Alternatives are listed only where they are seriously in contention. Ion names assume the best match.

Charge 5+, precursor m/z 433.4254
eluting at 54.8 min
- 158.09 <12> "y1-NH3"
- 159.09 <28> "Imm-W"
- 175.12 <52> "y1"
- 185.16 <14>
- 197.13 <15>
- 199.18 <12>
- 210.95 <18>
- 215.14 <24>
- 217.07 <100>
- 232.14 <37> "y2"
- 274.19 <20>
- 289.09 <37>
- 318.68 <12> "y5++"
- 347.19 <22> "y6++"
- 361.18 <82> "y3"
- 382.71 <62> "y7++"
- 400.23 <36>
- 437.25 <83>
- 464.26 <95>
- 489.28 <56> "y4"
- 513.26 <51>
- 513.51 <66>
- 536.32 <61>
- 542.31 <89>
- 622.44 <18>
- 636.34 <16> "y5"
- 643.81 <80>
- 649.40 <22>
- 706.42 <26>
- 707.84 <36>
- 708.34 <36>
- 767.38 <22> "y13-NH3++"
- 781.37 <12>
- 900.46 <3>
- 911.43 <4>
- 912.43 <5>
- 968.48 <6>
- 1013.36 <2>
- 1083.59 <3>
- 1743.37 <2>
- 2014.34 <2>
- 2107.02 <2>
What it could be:
* LDDRIIRTDWDAGFKEGR (confidence 90%)
PTMs: none | Formula: C94H147N29O30 | Calculated monoisotopic mass: 2162.0869 Da | Share of listed intensity explained: 29% | Backbone bonds with an ion: 7 of 17 | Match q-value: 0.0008 | From protein: Nuclear cap-binding protein subunit 2 (Ncbp2, Q9CQ49) | Taxon: Mus musculus | Observed mass: 2162.091 Da

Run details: The sample derives from Mus musculus. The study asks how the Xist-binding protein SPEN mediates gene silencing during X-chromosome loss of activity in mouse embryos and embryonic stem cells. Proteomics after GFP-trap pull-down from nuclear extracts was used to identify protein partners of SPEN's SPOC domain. The sample: material: nuclear extract; extract: GFP-trap immunoprecipitate. Digestion: trypsin. The measurements used Q Exactive HF-X as the mass spectrometer and HCD for fragmentation.